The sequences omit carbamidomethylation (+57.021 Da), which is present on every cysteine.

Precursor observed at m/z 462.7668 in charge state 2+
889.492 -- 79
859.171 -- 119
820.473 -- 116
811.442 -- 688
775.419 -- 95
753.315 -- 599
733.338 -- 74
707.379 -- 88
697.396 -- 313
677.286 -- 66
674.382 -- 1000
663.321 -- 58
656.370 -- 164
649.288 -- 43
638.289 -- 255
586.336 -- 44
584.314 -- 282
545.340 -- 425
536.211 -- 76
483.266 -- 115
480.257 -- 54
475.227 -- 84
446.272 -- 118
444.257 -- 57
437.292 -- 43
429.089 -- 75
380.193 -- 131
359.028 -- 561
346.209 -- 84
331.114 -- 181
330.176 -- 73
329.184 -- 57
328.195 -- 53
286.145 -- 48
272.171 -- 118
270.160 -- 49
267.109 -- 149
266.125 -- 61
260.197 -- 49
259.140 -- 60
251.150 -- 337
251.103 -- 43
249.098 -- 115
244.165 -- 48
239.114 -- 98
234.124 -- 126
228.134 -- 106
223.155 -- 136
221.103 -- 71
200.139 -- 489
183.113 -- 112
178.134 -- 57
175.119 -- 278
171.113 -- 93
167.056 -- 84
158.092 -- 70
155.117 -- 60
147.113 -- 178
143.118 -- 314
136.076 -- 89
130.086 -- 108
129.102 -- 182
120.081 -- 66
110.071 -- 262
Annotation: 110.071 (immonium H); 158.092 (y1-NH3); 175.119 (y1); 223.155 (a2); 251.150 (b2); 259.140 (y2-NH3); 329.184 (y6-NH3^2); 330.176 (y3-NH3); 380.193 (b3); 446.272 (y4); 545.340 (y5); 656.370 (y6-H2O); 674.382 (y6); 811.442 (y7)
Call: LHEVVATR (high, 99%)
PTMs: none | Molecular formula: C40H69N13O12 | Matched intensity: 37% | Protein match: Peptidase S1 domain-containing protein (g.19992, A0A1B6FDV3) | Neutral mass: 923.519 Da | Stretches of unproven order: V5-T7

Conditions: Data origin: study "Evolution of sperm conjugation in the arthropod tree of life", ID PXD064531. Conditions of this sample: organism: Cuerna striata; material: spermatostyles (pooled from several males); extract: SDS-PAGE gel slice, in-gel tryptic digest; fraction: gel slice 3. The protease here was trypsin. MS instrument: Orbitrap Fusion Lumos.